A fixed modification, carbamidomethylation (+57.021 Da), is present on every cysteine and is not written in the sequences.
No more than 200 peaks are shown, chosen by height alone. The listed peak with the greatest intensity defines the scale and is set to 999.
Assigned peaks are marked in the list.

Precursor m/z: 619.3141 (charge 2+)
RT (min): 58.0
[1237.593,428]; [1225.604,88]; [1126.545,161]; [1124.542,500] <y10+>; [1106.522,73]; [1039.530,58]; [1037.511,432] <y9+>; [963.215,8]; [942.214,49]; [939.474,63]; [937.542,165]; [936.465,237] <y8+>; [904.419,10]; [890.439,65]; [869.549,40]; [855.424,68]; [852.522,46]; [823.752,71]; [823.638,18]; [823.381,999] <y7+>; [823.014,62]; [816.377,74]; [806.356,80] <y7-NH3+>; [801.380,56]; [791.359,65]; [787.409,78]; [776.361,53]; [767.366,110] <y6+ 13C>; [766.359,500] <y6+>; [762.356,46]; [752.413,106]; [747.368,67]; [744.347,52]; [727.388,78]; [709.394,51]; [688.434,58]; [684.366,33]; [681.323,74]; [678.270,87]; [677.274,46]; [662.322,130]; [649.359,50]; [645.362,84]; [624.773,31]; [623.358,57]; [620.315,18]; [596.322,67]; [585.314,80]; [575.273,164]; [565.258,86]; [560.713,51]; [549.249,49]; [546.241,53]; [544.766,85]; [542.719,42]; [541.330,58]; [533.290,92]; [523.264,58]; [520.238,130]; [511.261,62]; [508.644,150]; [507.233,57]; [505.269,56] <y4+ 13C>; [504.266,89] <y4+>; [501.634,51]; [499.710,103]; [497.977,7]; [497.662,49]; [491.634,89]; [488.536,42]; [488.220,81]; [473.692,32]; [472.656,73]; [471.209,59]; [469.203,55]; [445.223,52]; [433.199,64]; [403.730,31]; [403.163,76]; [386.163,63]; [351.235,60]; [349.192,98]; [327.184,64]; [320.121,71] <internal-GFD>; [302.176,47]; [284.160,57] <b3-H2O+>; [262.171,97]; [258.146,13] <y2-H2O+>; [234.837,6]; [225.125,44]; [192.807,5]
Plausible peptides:
  ISTIGFDLDEK [confident]
Molecular formula: C55H88N12O20
Error: -8.2 ppm
Explained intensity: 36%
Backbone bonds with an ion: 6 of 10
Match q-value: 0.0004

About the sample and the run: Digest: trypsin. Tandem mass spectra were obtained on timsTOF Pro.